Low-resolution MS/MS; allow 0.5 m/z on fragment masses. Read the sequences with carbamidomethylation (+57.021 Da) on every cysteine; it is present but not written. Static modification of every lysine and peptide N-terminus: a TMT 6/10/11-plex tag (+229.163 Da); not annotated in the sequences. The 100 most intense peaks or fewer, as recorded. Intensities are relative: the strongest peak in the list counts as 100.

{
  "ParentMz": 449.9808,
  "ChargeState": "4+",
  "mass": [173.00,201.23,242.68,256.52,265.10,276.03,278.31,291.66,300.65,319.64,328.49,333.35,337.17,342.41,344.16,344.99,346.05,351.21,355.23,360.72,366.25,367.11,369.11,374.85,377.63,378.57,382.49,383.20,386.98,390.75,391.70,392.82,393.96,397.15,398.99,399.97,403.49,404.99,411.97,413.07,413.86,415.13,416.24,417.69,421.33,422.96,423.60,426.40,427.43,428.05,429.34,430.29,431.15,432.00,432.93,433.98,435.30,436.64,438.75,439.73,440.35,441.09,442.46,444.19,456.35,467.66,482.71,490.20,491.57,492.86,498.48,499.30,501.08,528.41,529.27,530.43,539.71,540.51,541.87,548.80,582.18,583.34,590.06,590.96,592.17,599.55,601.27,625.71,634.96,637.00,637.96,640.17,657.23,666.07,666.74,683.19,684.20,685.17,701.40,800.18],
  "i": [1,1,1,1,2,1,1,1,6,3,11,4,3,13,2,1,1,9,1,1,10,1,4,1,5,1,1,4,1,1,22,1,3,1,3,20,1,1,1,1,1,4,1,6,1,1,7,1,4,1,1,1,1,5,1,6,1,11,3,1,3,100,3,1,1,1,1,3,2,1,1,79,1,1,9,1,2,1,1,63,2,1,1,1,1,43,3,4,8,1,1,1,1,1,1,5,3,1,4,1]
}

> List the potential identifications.
NANATVTVCHSHTR
ID confidence: 99%

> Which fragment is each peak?
b5^2+ (351.21) | y9^3+ (366.25) | y10^3+ (399.97) | b2 (415.13) | b2 M+1 (416.24) | y8^2+ (499.30) | b3 (529.27) | b3 M+1 (530.43) | y9^2+ (548.80) | y10^2+ (599.55) | y11^2+ (634.96) | b5 (701.40)

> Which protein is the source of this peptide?
C-1-tetrahydrofolate synthase, mitochondrial (MIS1, P09440), residues 216 to 229.

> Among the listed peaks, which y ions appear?
y8, y9, y10 and y11.